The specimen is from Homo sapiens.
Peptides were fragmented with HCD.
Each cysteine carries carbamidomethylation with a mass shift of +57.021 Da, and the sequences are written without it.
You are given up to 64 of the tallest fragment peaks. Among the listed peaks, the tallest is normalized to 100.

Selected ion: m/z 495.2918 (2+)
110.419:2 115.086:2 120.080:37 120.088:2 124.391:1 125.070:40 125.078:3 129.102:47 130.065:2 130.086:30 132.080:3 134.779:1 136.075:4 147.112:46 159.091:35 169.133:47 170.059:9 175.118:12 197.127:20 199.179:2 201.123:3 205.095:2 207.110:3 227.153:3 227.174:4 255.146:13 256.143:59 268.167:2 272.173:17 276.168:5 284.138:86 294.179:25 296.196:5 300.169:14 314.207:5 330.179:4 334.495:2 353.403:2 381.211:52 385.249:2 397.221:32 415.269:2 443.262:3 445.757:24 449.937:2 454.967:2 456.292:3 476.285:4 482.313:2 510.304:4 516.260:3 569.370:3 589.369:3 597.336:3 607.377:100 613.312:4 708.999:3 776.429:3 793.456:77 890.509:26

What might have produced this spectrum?
#1 VPWLLSFK, 99%

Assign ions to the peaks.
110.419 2 ?
115.086 2 ?
120.080 37 imm(F)
120.088 2 ?
124.391 1 ?
125.070 40 ?
125.078 3 ?
129.102 47 y1-H2O
130.065 2 ?
130.086 30 y1-NH3
132.080 3 ?
134.779 1 ?
136.075 4 ?
147.112 46 y1
159.091 35 imm(W)
169.133 47 a2
170.059 9 ?
175.118 12 ?
197.127 20 b2
199.179 2 internal-LL-CO
201.123 3 internal-LS
205.095 2 ?
207.110 3 ?
227.153 3 ?
227.174 4 internal-LL
255.146 13 ?
256.143 59 internal-PW-CO
268.167 2 ?
272.173 17 internal-WL-CO
276.168 5 y2-H2O
284.138 86 internal-PW
294.179 25 y2
296.196 5 internal-LLS-H2O
300.169 14 internal-WL
314.207 5 internal-LLS
330.179 4 ?
334.495 2 ?
353.403 2 ?
381.211 52 y3
385.249 2 ?
397.221 32 internal-PWL
415.269 2 ?
443.262 3 ?
445.757 24 y7++
449.937 2 ?
454.967 2 ?
456.292 3 ?
476.285 4 y4-H2O
482.313 2 ?
510.304 4 internal-PWLL
516.260 3 ?
569.370 3 ?
589.369 3 y5-H2O
597.336 3 internal-PWLLS
607.377 100 y5
613.312 4 ?
708.999 3 ?
776.429 3 y6-NH3
793.456 77 y6
890.509 26 y7

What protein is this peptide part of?
Tumor necrosis factor ligand superfamily member 13B (TNFSF13B, Q9Y275), residues 166 to 173.

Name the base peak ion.
The peak at m/z 607.377 is the ion y5, which here means the last 5 residues (LLSFK), charge 1+.